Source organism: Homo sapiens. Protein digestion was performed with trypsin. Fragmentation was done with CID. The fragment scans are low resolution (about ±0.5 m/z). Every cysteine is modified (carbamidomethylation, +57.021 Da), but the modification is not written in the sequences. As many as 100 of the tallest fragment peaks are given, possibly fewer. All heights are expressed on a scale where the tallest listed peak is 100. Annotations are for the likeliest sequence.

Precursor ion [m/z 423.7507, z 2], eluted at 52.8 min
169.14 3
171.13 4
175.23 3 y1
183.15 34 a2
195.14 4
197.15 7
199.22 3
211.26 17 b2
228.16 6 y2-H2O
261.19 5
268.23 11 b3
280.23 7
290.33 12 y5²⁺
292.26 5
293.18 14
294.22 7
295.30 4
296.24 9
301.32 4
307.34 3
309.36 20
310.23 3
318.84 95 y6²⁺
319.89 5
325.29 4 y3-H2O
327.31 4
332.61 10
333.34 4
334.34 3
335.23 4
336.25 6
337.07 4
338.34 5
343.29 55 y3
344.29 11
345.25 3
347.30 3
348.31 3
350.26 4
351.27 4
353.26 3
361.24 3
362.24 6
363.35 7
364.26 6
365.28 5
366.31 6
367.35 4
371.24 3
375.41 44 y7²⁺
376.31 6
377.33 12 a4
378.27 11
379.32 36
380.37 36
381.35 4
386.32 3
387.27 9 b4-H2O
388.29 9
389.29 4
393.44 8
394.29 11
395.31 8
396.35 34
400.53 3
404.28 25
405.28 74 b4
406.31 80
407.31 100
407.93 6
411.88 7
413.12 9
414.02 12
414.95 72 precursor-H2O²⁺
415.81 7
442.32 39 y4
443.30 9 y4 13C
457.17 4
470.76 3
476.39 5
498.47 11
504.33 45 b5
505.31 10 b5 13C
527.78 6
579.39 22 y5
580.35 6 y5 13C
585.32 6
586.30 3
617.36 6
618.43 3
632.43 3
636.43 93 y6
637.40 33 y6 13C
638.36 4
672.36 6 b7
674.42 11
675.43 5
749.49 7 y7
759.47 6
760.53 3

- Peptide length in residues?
  The peptide is 8 residues long.

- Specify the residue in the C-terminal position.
  R, arginine.

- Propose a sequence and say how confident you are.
    PLGHVPAR, 99%

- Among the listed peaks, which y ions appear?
  y1, y3, y4, y5, y6 and y7.

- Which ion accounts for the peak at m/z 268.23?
  The peak at m/z 268.23 is the ion b3, which here means the first 3 residues (PLG), charge 1+.

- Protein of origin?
  Lipoma-preferred partner (LPP, Q93052), residues 15 to 22.